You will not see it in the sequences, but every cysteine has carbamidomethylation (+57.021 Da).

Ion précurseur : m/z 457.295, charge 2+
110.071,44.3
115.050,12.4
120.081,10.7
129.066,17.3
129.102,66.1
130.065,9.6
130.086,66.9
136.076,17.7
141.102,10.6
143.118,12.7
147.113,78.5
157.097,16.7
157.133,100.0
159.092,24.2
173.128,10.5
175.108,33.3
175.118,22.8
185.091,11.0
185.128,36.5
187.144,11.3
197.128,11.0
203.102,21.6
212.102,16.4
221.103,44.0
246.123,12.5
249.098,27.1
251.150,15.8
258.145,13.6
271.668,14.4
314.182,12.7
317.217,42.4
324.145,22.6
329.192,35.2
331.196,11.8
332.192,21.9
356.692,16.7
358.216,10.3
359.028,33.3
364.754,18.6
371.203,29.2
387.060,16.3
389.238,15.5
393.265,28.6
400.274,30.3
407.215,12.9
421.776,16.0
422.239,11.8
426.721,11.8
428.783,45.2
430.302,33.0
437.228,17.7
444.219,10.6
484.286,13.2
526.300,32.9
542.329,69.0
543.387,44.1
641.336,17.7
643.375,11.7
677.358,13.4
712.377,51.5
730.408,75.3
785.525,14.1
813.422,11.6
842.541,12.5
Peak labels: 147.11: y1 +K; 317.22: y3 +GI; 430.30: y4 +L; 543.39: y5 +I; 785.53: y6 +K[GG]; 393.27: y6^2; 842.54: y7 +G; 421.78: y7^2; 129.07: b2 +AG; 371.20: b3 +K[GG]; 484.29: b4 +I; 129.10: y1-H2O; 130.09: y1-NH3
Possible peptides:
  AGK[GG]ILGIK - near certain
Mods: a diglycine remnant of ubiquitin on K3
Chemical formula: C41H76N12O11
Theoretical neutral mass: 912.5757 Da
Share of listed intensity explained: 28%
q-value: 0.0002
Source protein: D-lactaldehyde dehydrogenase (A0A0F7SJ12)
Position in protein: 319-326
Precursor neutral mass: 912.575 Da
Stretches of unproven order: G6-I7
Likely interfering peptide: TTWHIEK, 2+, precursor 457.74. Ions: 203.10: b2; 389.24: y3; 526.30: y4; 712.38: y5; 813.42: y6

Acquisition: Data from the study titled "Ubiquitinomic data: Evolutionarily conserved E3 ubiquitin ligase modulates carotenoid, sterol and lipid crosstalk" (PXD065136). This sample is of Phaffia rhodozyma origin. Conditions of this sample: strain: CBS 6938; material: cells; time: 12 h culture; extract: K-ε-GG ubiquitin remnant peptide enrichment. Proteolysis: trypsin. Measured on Q Exactive HF-X (HCD).